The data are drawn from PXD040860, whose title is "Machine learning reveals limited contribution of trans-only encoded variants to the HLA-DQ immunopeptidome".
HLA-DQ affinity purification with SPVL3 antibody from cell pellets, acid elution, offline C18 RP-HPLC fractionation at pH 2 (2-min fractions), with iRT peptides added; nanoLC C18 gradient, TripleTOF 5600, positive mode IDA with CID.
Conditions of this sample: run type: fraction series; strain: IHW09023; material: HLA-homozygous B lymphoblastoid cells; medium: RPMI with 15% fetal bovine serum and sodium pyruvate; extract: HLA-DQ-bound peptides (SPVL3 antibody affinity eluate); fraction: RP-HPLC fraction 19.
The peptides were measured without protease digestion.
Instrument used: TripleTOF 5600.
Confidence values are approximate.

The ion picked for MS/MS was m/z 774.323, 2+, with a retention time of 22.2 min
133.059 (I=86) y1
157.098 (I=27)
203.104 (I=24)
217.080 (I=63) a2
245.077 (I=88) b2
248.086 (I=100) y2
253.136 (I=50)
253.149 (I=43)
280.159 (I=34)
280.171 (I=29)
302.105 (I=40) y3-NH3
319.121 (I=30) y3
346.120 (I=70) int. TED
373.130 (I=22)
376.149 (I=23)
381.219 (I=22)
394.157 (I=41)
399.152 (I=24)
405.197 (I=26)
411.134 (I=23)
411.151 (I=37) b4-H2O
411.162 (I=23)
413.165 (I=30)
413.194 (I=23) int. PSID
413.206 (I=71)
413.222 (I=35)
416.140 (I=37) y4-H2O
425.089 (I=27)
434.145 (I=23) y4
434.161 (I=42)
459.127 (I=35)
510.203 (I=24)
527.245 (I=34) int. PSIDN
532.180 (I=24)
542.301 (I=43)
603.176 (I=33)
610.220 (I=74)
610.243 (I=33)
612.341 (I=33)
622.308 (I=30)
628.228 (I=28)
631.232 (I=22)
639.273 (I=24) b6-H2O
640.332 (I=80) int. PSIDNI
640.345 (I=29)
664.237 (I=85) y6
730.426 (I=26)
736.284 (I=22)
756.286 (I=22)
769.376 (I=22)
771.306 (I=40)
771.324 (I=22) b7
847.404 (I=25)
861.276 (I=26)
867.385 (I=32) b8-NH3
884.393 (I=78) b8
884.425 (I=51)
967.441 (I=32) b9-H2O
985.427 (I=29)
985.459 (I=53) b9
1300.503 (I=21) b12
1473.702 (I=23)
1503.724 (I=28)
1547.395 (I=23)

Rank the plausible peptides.
1) DEPSIDNITEDADN (0.99)

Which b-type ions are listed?
b2, b7, b8, b9 and b12.